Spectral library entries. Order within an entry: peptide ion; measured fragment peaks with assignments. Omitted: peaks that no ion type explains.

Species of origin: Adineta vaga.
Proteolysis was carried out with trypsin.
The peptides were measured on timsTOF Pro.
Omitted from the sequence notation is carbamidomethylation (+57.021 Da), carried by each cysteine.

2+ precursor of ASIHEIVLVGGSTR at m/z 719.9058
<peaks>
244.164 = 153 [a3]
267.109 = 64 [int. HE]
338.182 = 50 [int. SIH]
380.192 = 195 [int. IHE]
381.225 = 99 [a4]
409.221 = 294 [b4]
420.218 = 81 [y4]
455.288 = 52 [int. EIVL]
477.242 = 267 [y5]
479.260 = 54 [int. HEIV]
493.280 = 75 [int. IHEI]
538.264 = 617 [b5]
576.306 = 299 [y6]
584.330 = 563 [y11++]
623.352 = 68 [a6]
651.349 = 164 [b6]
684.381 = 68 [y13++]
689.395 = 560 [y7]
710.904 = 119 [p-H2O++]
750.412 = 141 [b7]
788.460 = 999 [y8]
901.549 = 451 [y9]
962.563 = 65 [b9]
1012.571 = 54 [y10-H2O]
1030.590 = 571 [y10]
1167.647 = 95 [y11]
</peaks>
Chance of being right: 99%